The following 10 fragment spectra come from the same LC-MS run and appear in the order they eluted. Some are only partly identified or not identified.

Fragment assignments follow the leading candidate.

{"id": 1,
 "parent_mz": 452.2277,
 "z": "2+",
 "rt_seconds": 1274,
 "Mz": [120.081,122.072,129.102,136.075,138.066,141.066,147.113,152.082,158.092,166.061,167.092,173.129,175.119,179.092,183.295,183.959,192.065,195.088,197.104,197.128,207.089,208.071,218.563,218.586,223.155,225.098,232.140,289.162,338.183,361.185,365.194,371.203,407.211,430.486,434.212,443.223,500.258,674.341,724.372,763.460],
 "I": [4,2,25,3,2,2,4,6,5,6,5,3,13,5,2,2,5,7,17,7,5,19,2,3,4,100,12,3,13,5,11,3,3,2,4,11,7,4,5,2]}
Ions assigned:
* 175.12 = y1 +R
* 225.10 = b2 +HS
* 338.18 = b3 +I
* 158.09 = y1-17
* 207.09 = b2-18
* 434.21 = b4-18
* 197.10 = a2
* 443.22 = precursor-18(2+)
* 136.08 = Imm-Y
Putative peptide: HSINNYR (confidence 75%)

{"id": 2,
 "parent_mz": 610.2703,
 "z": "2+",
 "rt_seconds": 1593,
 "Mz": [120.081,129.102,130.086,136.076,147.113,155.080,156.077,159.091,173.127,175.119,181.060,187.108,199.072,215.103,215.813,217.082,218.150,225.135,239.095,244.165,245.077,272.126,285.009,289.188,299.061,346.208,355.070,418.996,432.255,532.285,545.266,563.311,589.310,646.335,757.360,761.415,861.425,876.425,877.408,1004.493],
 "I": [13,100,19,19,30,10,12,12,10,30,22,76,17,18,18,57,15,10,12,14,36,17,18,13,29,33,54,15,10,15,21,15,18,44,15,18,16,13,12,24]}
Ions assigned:
* 147.11 = y1 +K
* 218.15 = y2 +A
* 289.19 = y3 +A
* 346.21 = y4 +G
* 532.29 = y5 +W
* 589.31 = y6 +G
* 646.34 = y7 +G
* 861.43 = y9 +SQ
* 245.08 = b2 +DE
* 129.10 = y1-18
* 130.09 = y1-17
* 757.36 = y8-17
* 217.08 = a2
* 159.09 = Imm-W
Putative peptide: DENSQGGWGAAK (confidence 99%)

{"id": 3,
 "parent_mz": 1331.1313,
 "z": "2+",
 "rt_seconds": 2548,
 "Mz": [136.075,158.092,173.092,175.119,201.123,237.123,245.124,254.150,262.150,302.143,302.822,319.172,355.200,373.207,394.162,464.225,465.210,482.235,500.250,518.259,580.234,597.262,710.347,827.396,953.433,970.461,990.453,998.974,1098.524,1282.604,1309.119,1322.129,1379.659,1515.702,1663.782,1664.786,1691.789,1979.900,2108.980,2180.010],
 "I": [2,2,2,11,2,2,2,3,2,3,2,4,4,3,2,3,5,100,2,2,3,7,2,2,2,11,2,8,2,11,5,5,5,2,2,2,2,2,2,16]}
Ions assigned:
* 175.12 = y1 +R
* 262.15 = y2 +S
* 319.17 = y3 +G
* 482.24 = y4 +Y
* 597.26 = y5 +D
* 710.35 = y6 +I
* 970.46 = y8 +PY
* 1098.52 = y9 +Q
* 1282.60 = y11 +PS
* 827.40 = y14(2+) +SQR
* 998.97 = y18(2+)
* 173.09 = b2 +AT
* 373.21 = b4 +VT
* 1379.66 = b13
* 1691.79 = b16 +PSQ
* 2180.01 = b20
* 158.09 = y1-17
* 245.12 = y2-17
* 302.14 = y3-17
* 464.23 = y4-18
* 465.21 = y4-17
* 580.23 = y5-17
* 953.43 = y8-17
* 254.15 = b3-18
* 355.20 = b4-18
* 518.26 = b5-18
* 990.45 = b10-18
* 1322.13 = precursor-18(2+)
* 201.12 = TV internal
* 394.16 = TYE internal
* 136.08 = Imm-Y
Putative peptide: ATVTYEGGQTSQRPSQPYIDYGSR (confidence 99%)

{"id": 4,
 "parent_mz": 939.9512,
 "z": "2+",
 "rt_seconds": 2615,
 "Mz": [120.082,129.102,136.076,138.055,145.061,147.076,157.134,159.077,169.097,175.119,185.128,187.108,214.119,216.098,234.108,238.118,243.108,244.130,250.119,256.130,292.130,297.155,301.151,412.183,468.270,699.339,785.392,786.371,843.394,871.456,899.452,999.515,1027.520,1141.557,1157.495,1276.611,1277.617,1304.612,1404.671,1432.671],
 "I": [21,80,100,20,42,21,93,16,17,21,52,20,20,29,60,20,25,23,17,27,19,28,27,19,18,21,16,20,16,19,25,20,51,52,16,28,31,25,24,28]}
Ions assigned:
* 147.08 = y2 +GA
* 234.11 = y3 +S
* 185.13 = b2 +AI
* 699.34 = b7
* 786.37 = b8 +S
* 899.45 = b9 +L
* 1027.52 = b10 +Q
* 1141.56 = b11 +N
* 1304.61 = b12 +Y
* 1432.67 = b13 +Q
* 216.10 = y3-18
* 157.13 = a2
* 871.46 = a9
* 999.52 = a10
* 145.06 = SG internal
* 169.10 = VS-18 internal
* 187.11 = VS internal
* 214.12 = GGV internal
* 243.11 = QN internal
* 244.13 = GVS internal
* 292.13 = YQ internal
* 301.15 = GGVS internal
* 136.08 = Imm-Y
Putative peptide: AIGDARDSLQNYQGGVSGA (confidence 99%)

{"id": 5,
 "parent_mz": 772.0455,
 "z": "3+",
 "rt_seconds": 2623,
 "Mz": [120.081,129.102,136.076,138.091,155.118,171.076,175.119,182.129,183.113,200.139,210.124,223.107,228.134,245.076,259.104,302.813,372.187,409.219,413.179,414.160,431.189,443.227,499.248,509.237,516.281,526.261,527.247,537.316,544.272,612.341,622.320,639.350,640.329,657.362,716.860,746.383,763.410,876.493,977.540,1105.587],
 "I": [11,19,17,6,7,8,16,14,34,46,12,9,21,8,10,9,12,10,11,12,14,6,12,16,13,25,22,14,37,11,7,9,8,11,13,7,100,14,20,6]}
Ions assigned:
* 175.12 = y1 +R
* 409.22 = y3 +YA
* 537.32 = y4 +K
* 763.41 = y6 +PE
* 876.49 = y7 +I
* 977.54 = y8 +T
* 228.13 = b2 +QV
* 746.38 = y6-17
* 210.12 = b2-18
* 200.14 = a2
* 245.08 = ED internal
* 136.08 = Imm-Y
Putative peptide: QVISTSYGEDEQTIPEKYAR (confidence 90%)

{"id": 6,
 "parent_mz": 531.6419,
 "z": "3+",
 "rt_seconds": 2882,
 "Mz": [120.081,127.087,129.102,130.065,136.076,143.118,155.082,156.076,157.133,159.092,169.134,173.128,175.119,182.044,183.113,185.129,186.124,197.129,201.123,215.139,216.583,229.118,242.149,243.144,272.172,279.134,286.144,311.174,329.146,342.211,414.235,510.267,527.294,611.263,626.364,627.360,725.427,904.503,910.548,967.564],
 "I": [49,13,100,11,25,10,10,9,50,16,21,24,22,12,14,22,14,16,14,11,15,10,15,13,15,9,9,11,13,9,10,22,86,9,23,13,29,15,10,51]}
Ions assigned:
* 175.12 = y1 +R
* 527.29 = y5
* 626.36 = y6 +V
* 725.43 = y7 +V
* 910.55 = y9 +GK
* 185.13 = b2 +LA
* 242.15 = b3 +G
* 967.56 = b11
* 510.27 = y5-17
* 157.13 = a2
* 243.14 = GGK internal
* 329.15 = GVDG internal
* 342.21 = GGKV internal
Putative peptide: LAGVDGIGGKVVPGPTR (confidence 90%)

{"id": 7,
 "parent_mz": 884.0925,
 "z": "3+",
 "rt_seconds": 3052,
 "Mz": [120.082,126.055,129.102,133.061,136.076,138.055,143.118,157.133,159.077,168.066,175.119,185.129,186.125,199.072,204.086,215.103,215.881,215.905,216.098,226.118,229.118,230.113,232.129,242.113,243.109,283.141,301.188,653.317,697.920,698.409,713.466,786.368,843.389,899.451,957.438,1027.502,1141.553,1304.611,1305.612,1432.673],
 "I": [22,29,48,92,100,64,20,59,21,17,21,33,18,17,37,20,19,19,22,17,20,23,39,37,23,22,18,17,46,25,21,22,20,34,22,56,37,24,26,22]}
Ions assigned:
* 133.06 = y1 +N
* 232.13 = y2 +V
* 185.13 = b2 +AI
* 786.37 = b8
* 899.45 = b9 +L
* 1027.50 = b10 +Q
* 1141.55 = b11 +N
* 1304.61 = b12 +Y
* 1432.67 = b13 +Q
* 215.10 = y2-17
* 157.13 = a2
* 159.08 = AS internal
* 216.10 = SGA internal
* 229.12 = ID internal
* 230.11 = ASA internal
* 243.11 = QN internal
* 136.08 = Imm-Y
* 1305.61 = b12 isotope
Putative peptide: AIGDARDSLQNYQGGVSGAIDTASAVN (confidence 90%)

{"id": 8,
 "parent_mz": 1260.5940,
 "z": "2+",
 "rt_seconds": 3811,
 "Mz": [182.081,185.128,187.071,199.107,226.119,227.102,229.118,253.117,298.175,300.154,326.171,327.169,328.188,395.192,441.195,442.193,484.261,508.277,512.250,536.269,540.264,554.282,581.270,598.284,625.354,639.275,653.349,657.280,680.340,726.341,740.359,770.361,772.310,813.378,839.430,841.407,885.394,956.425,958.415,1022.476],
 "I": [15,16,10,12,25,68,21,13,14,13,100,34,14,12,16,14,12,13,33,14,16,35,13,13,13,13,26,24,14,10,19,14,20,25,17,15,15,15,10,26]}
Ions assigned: -
Putative peptide: no reliable match

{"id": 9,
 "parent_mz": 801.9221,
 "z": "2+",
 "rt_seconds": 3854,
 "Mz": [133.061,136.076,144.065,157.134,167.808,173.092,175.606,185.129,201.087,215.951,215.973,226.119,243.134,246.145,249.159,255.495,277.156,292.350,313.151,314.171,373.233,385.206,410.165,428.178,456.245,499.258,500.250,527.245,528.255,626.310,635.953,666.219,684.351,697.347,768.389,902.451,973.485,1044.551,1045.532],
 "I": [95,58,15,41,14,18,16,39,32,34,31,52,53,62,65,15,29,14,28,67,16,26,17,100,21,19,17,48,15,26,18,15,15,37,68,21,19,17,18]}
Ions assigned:
* 133.06 = y1 +N
* 246.15 = y2 +L
* 277.16 = b2 +YL
* 902.45 = b8
* 973.49 = b9 +A
* 1044.55 = b10 +A
* 684.35 = y7-17
* 249.16 = a2
* 313.15 = PQS internal
* 314.17 = DVV internal
* 385.21 = DVVA internal
* 428.18 = PQSD internal
* 527.25 = PQSDV internal
* 626.31 = PQSDVV internal
* 136.08 = Imm-Y
Putative peptide: YLPQSDVVAAIEALN (confidence 85%)

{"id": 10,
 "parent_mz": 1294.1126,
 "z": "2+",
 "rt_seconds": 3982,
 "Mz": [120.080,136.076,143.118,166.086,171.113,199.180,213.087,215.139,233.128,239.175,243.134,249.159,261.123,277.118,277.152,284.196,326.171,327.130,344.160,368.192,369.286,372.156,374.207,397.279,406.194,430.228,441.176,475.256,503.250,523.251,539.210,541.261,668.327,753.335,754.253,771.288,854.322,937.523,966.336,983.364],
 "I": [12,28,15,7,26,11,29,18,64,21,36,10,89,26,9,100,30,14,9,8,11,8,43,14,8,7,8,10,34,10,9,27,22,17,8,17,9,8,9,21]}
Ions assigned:
* 166.09 = y1 +F
* 668.33 = y5
* 171.11 = b2 +GL
* 284.20 = b3 +L
* 397.28 = b4 +I
* 937.52 = b9
* 277.12 = y2-18
* 143.12 = a2
* 369.29 = a4
* 326.17 = IPD internal
* 327.13 = DPN internal
* 374.21 = PYL internal
* 406.19 = YLE internal
* 503.25 = EPYL internal
* 539.21 = PDPND internal
* 541.26 = PDLSQ internal
* 120.08 = Imm-F
* 136.08 = Imm-Y
Putative peptide: GLLIPDLSQPDPNDNSNEPYLEF (confidence 80%)

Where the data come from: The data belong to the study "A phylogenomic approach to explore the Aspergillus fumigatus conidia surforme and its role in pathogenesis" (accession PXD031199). Recorded for this sample: material: conidial surface peptides (trypsin shaving); medium: potato dextrose agar. Protease used: trypsin. Mass spectrometer used: Q Exactive HF.